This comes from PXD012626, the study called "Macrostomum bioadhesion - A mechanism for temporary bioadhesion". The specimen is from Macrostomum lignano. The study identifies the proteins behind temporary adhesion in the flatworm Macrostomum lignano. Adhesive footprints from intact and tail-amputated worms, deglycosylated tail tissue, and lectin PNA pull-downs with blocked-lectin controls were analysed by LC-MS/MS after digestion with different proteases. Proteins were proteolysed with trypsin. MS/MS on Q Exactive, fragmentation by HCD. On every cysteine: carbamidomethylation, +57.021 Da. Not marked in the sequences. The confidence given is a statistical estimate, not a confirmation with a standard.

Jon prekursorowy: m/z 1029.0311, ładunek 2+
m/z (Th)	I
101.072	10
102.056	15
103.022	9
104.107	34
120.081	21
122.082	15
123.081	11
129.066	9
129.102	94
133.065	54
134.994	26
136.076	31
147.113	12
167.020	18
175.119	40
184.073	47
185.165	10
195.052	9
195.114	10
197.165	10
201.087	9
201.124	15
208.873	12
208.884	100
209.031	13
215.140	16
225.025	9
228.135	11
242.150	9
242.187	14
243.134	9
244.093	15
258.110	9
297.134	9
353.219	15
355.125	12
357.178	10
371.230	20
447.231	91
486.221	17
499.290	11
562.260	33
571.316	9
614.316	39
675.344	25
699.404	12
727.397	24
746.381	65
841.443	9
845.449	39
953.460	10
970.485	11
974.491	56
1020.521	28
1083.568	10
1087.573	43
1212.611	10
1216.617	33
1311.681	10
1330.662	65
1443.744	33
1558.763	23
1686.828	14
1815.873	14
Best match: KLEQDINELEVALDSANR 99%
Modified residues: none
Calculated monoisotopic mass: 2056.0437 Da
Precursor error: +1.9 ppm
Cleavages seen: 14 of 17
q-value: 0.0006
Measured neutral mass: 2056.048 Da
What each peak is:
  101.07 Imm-Q
  102.06 Imm-E
  175.12 y1
  215.14 int LE-CO
  228.14 int IN
  242.19 b2
  243.13 int LE
  244.09 int QD
  258.11 int EQ
  353.22 b3-H2O
  357.18 int QDI
  371.23 b3
  447.23 y4
  486.22 int LEQD
  499.29 b4
  562.26 y5
  614.32 b5
  675.34 y6
  699.40 a6
  727.40 b6
  746.38 y7
  841.44 b7
  845.45 y8
  953.46 b8-NH3
  970.49 b8
  974.49 y9
  1020.52 p-NH3++
  1083.57 b9
  1087.57 y10
  1212.61 b10
  1216.62 y11
  1311.68 b11
  1330.66 y12
  1443.74 y13
  1558.76 y14
  1686.83 y15
  1815.87 y16